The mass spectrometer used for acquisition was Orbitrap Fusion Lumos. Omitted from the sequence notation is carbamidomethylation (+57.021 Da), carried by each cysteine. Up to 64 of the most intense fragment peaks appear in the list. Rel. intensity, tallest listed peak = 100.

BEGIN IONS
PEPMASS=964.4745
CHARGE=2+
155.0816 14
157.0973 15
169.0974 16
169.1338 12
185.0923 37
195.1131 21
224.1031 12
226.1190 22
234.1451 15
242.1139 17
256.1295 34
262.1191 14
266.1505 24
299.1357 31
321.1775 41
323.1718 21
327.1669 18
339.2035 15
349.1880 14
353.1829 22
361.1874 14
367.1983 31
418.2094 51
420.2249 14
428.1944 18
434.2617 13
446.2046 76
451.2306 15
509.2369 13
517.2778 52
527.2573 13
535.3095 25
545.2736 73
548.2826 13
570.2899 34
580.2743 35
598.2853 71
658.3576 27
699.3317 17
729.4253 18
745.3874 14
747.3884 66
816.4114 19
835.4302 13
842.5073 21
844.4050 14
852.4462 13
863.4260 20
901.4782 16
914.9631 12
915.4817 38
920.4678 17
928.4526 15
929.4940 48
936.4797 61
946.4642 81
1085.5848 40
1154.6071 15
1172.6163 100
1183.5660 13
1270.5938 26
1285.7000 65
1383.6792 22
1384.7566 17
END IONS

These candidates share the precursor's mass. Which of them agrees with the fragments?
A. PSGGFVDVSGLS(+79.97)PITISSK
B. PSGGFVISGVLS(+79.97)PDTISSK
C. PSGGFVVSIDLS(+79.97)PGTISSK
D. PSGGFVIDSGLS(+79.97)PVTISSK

B.

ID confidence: secure
Explained peaks: y12-H3PO4 1172.62, b5 446.20, b6 545.27, y7 747.39, y13-H3PO4 1285.70, a6 517.28, a5 418.21, y9-H3PO4 929.49, y3 321.18, y11-H3PO4 1085.58, prec-H3PO4++ 915.48, b2 185.09, b4 299.14, b7 658.36, y12 1270.59, y5 535.31, y13 1383.68, y17-H2O++ 863.43, y8-H3PO4 816.41, b5-H2O 428.19, b3 242.11, b10 901.48, y2 234.15, a2 157.10, GGFV internal 361.19, b8 745.39, GGF internal 262.12, b6-H2O 527.26, y4 434.26, y11 1183.57, b3-H2O 224.10